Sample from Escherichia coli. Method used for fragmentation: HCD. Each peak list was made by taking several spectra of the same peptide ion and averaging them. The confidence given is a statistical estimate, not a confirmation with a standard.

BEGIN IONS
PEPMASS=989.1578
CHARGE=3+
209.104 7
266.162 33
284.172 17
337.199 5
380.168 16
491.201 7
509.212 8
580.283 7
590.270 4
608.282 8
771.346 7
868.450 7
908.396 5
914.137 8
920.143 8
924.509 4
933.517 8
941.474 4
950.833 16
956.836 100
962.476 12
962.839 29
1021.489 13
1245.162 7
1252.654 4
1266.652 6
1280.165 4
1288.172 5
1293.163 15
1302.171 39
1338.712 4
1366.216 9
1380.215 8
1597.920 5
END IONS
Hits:
1. HGGQEVYHIHMH[+79.9663]LLGGRPLGPMLAHK (90%)
Mods: phosphorylation on H12
Formula: C129H202N41O34PS2
Monoisotopic mass: 2964.4517 Da
Matched intensity: 30%
Cleavages seen: 7 of 25
Species: Escherichia coli
Stretches of unproven order: H1-Q4, H10-A24, H25-K26
Fragment ions:
y2-H2O	266.162
y2	284.172
y3-H2O	337.199
b4	380.168
b5-H2O	491.201
b5	509.212
a6	580.283
b6-H2O	590.270
b6	608.282
b7	771.346
b8	908.396
b9	1021.489